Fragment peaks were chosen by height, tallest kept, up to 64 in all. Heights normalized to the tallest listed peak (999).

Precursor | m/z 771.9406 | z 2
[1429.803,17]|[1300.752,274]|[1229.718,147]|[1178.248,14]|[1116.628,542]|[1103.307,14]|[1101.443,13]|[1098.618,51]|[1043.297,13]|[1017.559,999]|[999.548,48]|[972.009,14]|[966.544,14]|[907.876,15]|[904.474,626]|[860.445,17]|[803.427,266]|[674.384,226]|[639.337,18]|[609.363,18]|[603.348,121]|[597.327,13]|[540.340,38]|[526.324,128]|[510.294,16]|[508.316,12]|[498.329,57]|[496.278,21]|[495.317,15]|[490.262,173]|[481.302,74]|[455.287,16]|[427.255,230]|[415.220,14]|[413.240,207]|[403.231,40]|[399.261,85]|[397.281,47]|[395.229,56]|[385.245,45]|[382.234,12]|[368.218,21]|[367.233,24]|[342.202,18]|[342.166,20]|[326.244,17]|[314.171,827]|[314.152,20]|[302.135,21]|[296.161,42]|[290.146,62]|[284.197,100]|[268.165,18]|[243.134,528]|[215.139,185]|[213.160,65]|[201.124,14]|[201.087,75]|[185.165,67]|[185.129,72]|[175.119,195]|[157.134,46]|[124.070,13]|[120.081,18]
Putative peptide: IEALVLTEALSIDR
Estimated probability: 99%
Could also be: none in contention
Precursor mass error: +0.1 ppm | Share of listed intensity explained: 92% | Backbone bonds with an ion: 13 of 13 | Source protein: Pyridine nucleotide-disulfide oxidoreductase (THSYN_19115, A0A2K8UCQ2) | Order not shown by the fragments: none
Peak identities:
[1429.803,17] = y13|[1300.752,274] = y12|[1229.718,147] = y11|[1178.248,14] = n/a|[1116.628,542] = y10|[1103.307,14] = n/a|[1101.443,13] = n/a|[1098.618,51] = y10-H2O|[1043.297,13] = n/a|[1017.559,999] = y9|[999.548,48] = y9-H2O|[972.009,14] = n/a|[966.544,14] = n/a|[907.876,15] = n/a|[904.474,626] = y8|[860.445,17] = n/a|[803.427,266] = y7|[674.384,226] = y6|[639.337,18] = n/a|[609.363,18] = n/a|[603.348,121] = y5|[597.327,13] = n/a|[540.340,38] = n/a|[526.324,128] = b5|[510.294,16] = n/a|[508.316,12] = b5-H2O|[498.329,57] = a5|[496.278,21] = n/a|[495.317,15] = n/a|[490.262,173] = y4|[481.302,74] = n/a|[455.287,16] = n/a|[427.255,230] = b4|[415.220,14] = int(LTEA)|[413.240,207] = int(EALV)|[403.231,40] = y3|[399.261,85] = a4|[397.281,47] = int(ALVL)|[395.229,56] = n/a|[385.245,45] = int(ALSI)|[382.234,12] = n/a|[368.218,21] = n/a|[367.233,24] = n/a|[342.202,18] = n/a|[342.166,20] = n/a|[326.244,17] = int(LVL)|[314.171,827] = b3|[314.152,20] = n/a|[302.135,21] = int(TEA)|[296.161,42] = b3-H2O|[290.146,62] = y2|[284.197,100] = int(ALV)|[268.165,18] = n/a|[243.134,528] = b2|[215.139,185] = a2|[213.160,65] = int(LV)|[201.124,14] = int(LS)|[201.087,75] = int(EA)|[185.165,67] = int(LV-CO)|[185.129,72] = int(AL)|[175.119,195] = y1|[157.134,46] = int(AL-CO)|[124.070,13] = n/a|[120.081,18] = n/a

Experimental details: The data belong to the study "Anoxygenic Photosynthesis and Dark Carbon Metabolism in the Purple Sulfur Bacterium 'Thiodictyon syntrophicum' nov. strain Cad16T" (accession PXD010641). Species of origin: Candidatus Thiodictyon syntrophicum str. Cad16. Experimental condition: strain: Cad16T; genome: GCA_002813775.1; material: cells from in situ dialysis bag culture; medium: autotrophic Pfennig's medium II; setting: Lake Cadagno chemocline, in situ. The proteins had been digested by trypsin. The measurements used Q Exactive as the mass spectrometer and HCD for fragmentation.